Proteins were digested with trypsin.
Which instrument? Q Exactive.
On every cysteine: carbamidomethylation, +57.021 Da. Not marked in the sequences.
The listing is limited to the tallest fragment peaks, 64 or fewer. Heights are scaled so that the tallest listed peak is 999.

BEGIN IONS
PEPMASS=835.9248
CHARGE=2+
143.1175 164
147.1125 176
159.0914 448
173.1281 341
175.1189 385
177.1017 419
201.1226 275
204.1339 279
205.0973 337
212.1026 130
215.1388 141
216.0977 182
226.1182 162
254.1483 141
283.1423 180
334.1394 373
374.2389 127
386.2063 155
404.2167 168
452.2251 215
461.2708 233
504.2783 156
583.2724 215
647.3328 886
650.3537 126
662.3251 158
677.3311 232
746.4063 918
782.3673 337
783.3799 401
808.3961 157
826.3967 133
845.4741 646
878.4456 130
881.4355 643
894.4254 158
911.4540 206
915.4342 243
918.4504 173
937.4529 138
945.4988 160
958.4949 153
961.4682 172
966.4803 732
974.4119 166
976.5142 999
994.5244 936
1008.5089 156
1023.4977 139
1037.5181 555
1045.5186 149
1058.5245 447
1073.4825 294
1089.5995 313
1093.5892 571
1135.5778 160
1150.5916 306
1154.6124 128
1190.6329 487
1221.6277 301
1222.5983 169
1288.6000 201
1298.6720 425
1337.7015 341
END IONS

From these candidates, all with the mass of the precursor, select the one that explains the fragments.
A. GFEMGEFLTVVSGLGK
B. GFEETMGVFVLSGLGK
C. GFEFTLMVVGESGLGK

GFEFTLMVVGESGLGK, listed as C.

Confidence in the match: 0.99
Explained peaks: 147.1125 is y1, 204.1339 is y2, 374.2389 is y4, 461.2708 is y5, 647.3328 is y7, 746.4063 is y8, 845.4741 is y9, 976.5142 is y10, 1089.5995 is y11, 1190.6329 is y12, 1337.7015 is y13, 205.0973 is b2, 334.1394 is b3, 958.4949 is y10-H2O, 677.3311 is b6-H2O, 177.1017 is a2